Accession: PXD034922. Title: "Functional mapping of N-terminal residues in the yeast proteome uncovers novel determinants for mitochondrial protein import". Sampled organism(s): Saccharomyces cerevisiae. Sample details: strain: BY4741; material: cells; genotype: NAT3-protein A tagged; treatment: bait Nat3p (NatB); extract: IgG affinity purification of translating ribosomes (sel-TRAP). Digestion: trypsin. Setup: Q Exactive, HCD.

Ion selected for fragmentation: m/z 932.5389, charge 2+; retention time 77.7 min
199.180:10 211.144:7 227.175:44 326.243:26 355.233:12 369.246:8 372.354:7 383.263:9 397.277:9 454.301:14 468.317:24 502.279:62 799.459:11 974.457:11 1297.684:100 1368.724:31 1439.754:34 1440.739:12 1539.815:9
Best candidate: ILVVAAPLLIDEDPMVR [90%]
Modifications: none | Bond coverage: 7 of 16 | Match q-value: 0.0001 | Organism: Saccharomyces cerevisiae | Neutral mass: 1863.063 Da
Peak identities: 502.279 y4; 974.457 y8; 1297.684 y11; 1368.724 y12; 1439.754 y13; 227.175 b2; 326.243 b3; 199.180 a2; 211.144 int. PL; 383.263 int. LVVA